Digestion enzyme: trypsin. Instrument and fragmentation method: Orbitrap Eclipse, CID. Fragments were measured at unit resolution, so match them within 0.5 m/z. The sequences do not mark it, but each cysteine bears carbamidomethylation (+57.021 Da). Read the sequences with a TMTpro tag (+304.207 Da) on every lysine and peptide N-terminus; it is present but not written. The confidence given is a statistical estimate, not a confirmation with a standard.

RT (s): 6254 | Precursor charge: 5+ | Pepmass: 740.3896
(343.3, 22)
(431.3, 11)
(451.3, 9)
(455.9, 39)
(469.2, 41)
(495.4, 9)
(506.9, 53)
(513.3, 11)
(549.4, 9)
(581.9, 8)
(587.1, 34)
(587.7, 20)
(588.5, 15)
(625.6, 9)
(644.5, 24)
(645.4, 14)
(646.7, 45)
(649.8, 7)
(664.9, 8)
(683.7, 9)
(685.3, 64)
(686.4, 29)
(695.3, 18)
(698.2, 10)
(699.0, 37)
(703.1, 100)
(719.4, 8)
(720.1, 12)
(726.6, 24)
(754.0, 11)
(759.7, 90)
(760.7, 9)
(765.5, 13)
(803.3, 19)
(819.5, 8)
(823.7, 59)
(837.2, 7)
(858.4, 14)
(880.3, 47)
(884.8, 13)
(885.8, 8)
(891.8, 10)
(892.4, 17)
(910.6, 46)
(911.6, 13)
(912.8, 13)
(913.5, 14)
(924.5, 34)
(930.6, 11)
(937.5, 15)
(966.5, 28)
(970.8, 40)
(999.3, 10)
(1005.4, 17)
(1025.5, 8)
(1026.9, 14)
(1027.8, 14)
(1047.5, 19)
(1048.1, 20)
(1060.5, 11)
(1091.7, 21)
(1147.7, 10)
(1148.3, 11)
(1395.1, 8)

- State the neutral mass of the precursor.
  Using (m/z − 1.00728) × 5, the mass is 3696.912 Da.

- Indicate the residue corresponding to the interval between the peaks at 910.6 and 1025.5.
  The interval measures 114.9 and matches aspartate (D), residue mass 115.0.

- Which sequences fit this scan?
  * KAEPQELLQLDGYTVDYTDPQPGLEGGR	very strong, 99%

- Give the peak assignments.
  343.3 y_7^2; 455.9 y_9^2; 469.2 b_3^2; 513.3 y_5-18 or y_10^2; 581.9 b_5^2; 646.7 b_6^2; 685.3 y_7; 686.4 y_7 M+1; 703.1 b_7^2 or y_13^2; 759.7 b_8^2; 803.3 y_15^2; 823.7 b_9^2; 880.3 b_10^2; 884.8 y_16^2; 892.4 y_9-18; 910.6 y_9; 911.6 y_9 M+1; 912.8 y_17^2; 937.5 b_3 or b_11^2; 970.8 y_18^2; 1025.5 y_10; 1026.9 y_19^2; 1047.5 b_13^2; 1147.7 y_21^2 or b_15^2; 1395.1 b_19^2